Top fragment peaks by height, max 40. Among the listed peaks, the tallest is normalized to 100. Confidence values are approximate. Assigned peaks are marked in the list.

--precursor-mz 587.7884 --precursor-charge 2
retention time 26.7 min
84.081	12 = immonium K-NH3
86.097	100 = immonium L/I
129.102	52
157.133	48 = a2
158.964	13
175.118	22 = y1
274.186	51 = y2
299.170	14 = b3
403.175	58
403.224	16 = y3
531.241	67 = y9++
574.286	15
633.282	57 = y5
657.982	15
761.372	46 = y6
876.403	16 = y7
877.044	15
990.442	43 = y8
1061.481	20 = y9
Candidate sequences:
* IANDKDDEVR [firm, 99%]
Formula: C47H79N15O20
Calculated mass: 1173.5626 Da
Precursor mass error: -0.3 ppm
Explained intensity: 75%
Taxon: Saccharomyces cerevisiae
Neutral mass: 1173.562 Da

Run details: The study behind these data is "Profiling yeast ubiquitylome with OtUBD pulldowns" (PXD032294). Sample species: Saccharomyces cerevisiae. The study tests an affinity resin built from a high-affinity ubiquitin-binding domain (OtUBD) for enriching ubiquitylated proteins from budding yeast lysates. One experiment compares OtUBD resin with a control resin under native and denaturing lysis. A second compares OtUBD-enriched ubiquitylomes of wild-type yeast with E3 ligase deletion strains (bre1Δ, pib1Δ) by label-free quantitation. The sample: material: whole cell lysate, affinity pulldown eluate; medium: YPD; time: mid-exponential phase. The protease used was trypsin. These spectra were measured on Q Exactive.